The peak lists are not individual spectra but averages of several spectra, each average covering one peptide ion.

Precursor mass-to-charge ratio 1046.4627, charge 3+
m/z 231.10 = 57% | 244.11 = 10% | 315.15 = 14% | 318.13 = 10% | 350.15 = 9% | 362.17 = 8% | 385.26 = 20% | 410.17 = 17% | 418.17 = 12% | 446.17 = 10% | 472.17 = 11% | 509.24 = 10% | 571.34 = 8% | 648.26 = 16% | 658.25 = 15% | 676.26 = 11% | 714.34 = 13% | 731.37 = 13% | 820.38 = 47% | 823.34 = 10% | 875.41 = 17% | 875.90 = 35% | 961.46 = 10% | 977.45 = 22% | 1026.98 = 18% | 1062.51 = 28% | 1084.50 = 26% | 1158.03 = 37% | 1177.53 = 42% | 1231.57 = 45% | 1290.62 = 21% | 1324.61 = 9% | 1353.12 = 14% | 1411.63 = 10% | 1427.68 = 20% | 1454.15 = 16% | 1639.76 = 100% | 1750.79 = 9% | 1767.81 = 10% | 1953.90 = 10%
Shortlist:
* TESDGWFFDVWQPDHIDTTEC(cam)WPLR - 0.99
Elemental formula: C143H193N35O44S
Matched intensity: 96%
Protein match: Inducible lysine decarboxylase (cadA, P0A9H3)
Position in protein: 444-468
Order taken from the database: T1-E2, P13-D14, T19-E20, P23-R25
Peak annotations:
385.26	y3
571.34	y4
731.37	y5
961.46	y7
1062.51	y8
1177.53	y9
1290.62	y10
1427.68	y11
714.34	y11++
1639.76	y13
820.38	y13++
1767.81	y14
1953.90	y15
977.45	y15++
1026.98	y16++
1084.50	y17++
1158.03	y18++
1231.57	y19++
1324.61	y20++
1353.12	y21++
1454.15	y23++
231.10	b2
318.13	b3
676.26	b6
1750.79	y14-NH3
875.41	y14-H2O++
875.90	y14-NH3++
472.17	b5-H2O
658.25	b6-H2O
648.26	a6
244.11	int(GW)
315.15	int(WQ)
350.15	int(PDH)
362.17	int(FDV)
410.17	int(FFD)
446.17	int(SDGW)
509.24	int(FFDV)

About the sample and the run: The sample originates from Escherichia coli. Peptides were fragmented with HCD.